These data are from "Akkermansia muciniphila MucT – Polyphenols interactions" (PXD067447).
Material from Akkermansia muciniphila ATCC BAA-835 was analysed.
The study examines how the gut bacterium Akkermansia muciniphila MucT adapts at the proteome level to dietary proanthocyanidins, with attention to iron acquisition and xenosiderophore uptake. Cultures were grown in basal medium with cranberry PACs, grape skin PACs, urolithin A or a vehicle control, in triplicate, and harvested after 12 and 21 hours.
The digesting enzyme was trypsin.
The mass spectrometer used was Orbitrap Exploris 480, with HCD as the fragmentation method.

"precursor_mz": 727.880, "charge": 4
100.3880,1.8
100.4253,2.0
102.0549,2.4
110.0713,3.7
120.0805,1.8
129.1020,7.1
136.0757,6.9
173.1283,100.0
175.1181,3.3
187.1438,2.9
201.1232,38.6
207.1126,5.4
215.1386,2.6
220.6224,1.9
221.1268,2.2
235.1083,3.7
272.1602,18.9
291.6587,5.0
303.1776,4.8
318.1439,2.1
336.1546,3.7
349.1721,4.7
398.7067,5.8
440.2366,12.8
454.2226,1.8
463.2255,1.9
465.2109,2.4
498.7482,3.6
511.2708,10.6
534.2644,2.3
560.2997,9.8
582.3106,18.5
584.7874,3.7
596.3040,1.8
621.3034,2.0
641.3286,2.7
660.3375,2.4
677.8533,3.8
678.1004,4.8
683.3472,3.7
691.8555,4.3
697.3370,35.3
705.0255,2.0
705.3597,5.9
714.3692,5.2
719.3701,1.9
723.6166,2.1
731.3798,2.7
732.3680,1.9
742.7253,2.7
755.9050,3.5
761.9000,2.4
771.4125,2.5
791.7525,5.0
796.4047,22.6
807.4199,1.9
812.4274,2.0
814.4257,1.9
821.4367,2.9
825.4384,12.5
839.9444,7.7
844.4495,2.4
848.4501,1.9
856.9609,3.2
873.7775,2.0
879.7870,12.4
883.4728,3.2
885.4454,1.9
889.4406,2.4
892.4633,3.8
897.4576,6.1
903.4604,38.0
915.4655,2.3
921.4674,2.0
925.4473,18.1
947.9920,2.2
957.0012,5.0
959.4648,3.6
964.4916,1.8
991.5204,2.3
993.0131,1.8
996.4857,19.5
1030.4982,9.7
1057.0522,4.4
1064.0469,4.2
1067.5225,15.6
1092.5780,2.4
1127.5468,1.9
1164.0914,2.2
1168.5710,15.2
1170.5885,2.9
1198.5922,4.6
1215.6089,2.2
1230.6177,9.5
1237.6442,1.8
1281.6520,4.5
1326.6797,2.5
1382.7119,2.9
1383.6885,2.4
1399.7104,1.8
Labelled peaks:
| m/z | ion |
|---|---|
| 175.1181 | y1 |
| 303.1776 | y2 |
| 440.2366 | y3 |
| 220.6224 | y3^2 |
| 511.2708 | y4 |
| 582.3106 | y5 |
| 291.6587 | y5^2 |
| 697.3370 | y6 |
| 349.1721 | y6^2 |
| 796.4047 | y7 |
| 398.7067 | y7^2 |
| 925.4473 | y8 |
| 463.2255 | y8^2 |
| 996.4857 | y9 |
| 498.7482 | y9^2 |
| 1067.5225 | y10 |
| 534.2644 | y10^2 |
| 1168.5710 | y11 |
| 584.7874 | y11^2 |
| 1281.6520 | y12 |
| 641.3286 | y12^2 |
| 1382.7119 | y13 |
| 691.8555 | y13^2 |
| 755.9050 | y14^2 |
| 839.9444 | y16^2 |
| 560.2997 | y16^3 |
| 897.4576 | y17^2 |
| 742.7253 | y20^3 |
| 791.7525 | y21^3 |
| 1237.6442 | y22^2 |
| 825.4384 | y22^3 |
| 879.7870 | y23^3 |
| 903.4604 | y24^3 |
| 677.8533 | y24^4 |
| 201.1232 | b2 |
| 272.1602 | b3 |
| 683.3472 | b6 |
| 1230.6177 | b10 |
| 814.4257 | b14^2 |
| 957.0012 | b17^2 |
| 1057.0522 | b19^2 |
| 1164.0914 | b21^2 |
| 454.2226 | y8-18^2 |
| 173.1283 | a2 |
| 723.6166 | p-17^4 |
| 187.1438 | int. TL-28 |
| 207.1126 | int. AY-28 |
| 215.1386 | int. TL |
| 235.1083 | int. AY |
| 318.1439 | int. AYT-18 |
| 336.1546 | int. AYT |
| 102.0549 | immonium E |
| 110.0713 | immonium H |
| 120.0805 | immonium F |
| 136.0757 | immonium Y |
| 678.1004 | y24^4+i |
Possible sequences:
1. SIAYTFLYRDPAKTLTAAEVDAAHQR (confidence 0.99)
Formula: C130H202N36O40
Monoisotopic mass: 2907.4879 Da
Explained intensity: 82%
Backbone bonds with an ion: 21 of 25
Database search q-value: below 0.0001
Observed mass: 2907.491 Da
Residues the ladder does not order: S1-I2, L7-R9, P11-A12